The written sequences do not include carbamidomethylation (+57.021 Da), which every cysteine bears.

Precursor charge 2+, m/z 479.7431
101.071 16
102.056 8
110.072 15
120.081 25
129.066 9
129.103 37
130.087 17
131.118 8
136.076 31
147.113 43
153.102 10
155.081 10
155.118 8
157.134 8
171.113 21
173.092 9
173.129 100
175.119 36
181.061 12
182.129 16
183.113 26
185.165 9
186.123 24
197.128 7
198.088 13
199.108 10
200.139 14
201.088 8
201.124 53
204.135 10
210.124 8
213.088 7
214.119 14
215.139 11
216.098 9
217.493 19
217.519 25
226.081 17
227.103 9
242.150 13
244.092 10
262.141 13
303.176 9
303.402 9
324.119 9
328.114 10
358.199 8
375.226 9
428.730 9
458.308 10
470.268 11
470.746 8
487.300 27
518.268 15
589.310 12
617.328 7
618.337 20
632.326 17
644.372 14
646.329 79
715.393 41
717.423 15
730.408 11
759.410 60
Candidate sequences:
#1 QDPMALQR | high
Mods: none
Precursor mass error: +1.5 ppm
Explained intensity: 18%
Bond coverage: 5 of 7
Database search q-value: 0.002
Termini: one end was not made by the enzyme
Order not shown by the fragments: Q1-D2, A5-L6
Ions assigned: a1 = 101.071; y1 = 175.119; a2 = 216.098; b2-H2O = 226.081; b2 = 244.092; y2 = 303.176; b3-NH3 = 324.119; y6 2+ = 358.199; y4-NH3 = 470.268; y4 = 487.300; y5 = 618.337; y6 = 715.393

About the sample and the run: enzyme=trypsin. Fragmentation was done with HCD.